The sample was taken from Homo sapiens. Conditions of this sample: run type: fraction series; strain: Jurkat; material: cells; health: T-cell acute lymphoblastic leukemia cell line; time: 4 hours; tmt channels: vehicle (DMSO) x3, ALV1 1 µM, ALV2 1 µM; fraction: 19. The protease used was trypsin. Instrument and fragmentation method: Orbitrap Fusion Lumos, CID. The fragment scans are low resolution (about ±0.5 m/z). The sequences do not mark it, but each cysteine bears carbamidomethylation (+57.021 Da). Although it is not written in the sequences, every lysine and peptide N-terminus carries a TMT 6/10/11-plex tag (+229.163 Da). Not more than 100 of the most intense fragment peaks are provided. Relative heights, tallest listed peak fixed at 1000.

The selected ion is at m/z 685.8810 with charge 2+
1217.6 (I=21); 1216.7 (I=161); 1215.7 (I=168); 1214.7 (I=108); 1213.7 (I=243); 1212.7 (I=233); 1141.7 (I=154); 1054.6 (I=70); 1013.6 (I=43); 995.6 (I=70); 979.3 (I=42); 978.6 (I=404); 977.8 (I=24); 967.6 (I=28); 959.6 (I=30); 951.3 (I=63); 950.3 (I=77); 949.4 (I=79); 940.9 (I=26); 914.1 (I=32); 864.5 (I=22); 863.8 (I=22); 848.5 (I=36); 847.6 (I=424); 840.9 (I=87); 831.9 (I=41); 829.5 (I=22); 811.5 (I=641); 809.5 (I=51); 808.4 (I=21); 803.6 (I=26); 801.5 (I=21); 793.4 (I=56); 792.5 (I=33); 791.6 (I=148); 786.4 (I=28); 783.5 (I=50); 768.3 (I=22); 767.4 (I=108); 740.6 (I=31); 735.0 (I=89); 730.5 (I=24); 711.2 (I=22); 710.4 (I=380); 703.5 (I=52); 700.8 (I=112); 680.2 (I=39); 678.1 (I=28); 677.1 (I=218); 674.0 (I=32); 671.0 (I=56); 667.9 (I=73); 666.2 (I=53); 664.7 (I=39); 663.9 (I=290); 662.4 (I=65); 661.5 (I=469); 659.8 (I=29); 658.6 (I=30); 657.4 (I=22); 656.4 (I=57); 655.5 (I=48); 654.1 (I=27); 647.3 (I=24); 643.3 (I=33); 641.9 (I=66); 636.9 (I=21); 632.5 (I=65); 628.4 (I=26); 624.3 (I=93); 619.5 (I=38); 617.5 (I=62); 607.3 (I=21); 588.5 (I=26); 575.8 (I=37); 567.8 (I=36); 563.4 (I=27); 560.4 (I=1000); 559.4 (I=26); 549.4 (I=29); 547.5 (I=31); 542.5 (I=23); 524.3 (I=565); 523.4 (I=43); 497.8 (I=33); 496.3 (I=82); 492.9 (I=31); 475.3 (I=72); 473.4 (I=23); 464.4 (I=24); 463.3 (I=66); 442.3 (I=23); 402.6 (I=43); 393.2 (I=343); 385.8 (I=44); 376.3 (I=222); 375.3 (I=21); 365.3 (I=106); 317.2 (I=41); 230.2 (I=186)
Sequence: YMWTPSK
Probability correct: 99%
Also possible: none
Formula: C59[13C]8H101N11[15N]2O15S; Calculated monoisotopic mass: 1369.7470 Da; Precursor error: +0.3 ppm; Intensity explained: 53%; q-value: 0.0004; Source protein: PHD finger protein 3 (PHF3, Q92576); Measured neutral mass: 1369.747 Da
Assigned peaks: 365.3 (a1); 376.3 (y1); 393.2 (b1); 463.3 (y2); 464.4 (y2 isotope); 496.3 (a2); 524.3 (b2); 560.4 (y3); 661.5 (y4); 662.4 (y4 isotope); 677.1 (p-H2O^2); 710.4 (b3); 711.2 (b3 isotope); 793.4 (b4-H2O); 811.5 (b4); 829.5 (y5-H2O); 847.6 (y5); 848.5 (y5 isotope); 978.6 (y6); 995.6 (b6)